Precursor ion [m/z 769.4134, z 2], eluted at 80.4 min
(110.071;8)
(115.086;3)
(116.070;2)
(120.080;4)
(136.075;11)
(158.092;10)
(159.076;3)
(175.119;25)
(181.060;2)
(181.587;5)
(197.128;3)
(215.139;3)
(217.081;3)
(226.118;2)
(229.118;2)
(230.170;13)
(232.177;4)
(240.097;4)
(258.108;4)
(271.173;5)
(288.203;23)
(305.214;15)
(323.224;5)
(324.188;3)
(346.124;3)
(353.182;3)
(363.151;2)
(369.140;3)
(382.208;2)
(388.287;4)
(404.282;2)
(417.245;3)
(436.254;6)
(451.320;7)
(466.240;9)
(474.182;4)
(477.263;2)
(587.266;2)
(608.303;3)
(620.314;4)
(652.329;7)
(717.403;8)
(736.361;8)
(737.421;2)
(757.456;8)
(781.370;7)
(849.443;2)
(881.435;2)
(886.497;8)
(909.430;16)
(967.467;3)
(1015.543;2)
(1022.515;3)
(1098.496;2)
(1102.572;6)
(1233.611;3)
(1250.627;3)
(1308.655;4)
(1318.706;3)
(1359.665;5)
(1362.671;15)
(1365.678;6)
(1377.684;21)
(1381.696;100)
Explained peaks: y1 = 175.119, y2 = 288.203, y3 = 417.245, y6 = 757.456, y7 = 886.497, y8 = 1015.543, y9 = 1102.572, b1 = 436.254, b3 = 652.329, b4 = 781.370, b5 = 909.430, b6 = 1022.515, b8 = 1250.627, y1-17 = 158.092, y2-17 = 271.173, a5 = 881.435, SEE internal = 346.124, SEEQ internal = 474.182, tag ion = 305.214
Top hit: [TMTpro]-MSEEQLVELR
Confidence: 0.99
Modifications: a TMTpro tag on the N-terminus
Elemental formula: C59[13C]7H113N15[15N]2O22S
Calculated monoisotopic mass: 1536.8142 Da
Explained intensity: 34%
Backbone bonds with an ion: 9 of 9
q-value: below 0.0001
Source protein: Spermatogenesis-associated serine-rich protein 2 (Spats2, Q8K1N4)
Protein's organism: Mus musculus
Observed mass: 1536.812 Da
Probably mixed in: [TMTpro]-DGMQLYQNYMHPYQGR (3+, m/z 769.03): b2 = 477.263, b3 = 608.303, y5 = 620.314, b4 = 736.361, b5 = 849.443

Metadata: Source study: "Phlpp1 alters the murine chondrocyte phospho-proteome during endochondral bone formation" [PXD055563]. The sample under study is from Mus musculus. Experimental condition: material: chondrocytes; extract: total protein (unenriched); fraction: 05. The digesting enzyme was trypsin. Note that the instrument was Orbitrap Fusion Lumos.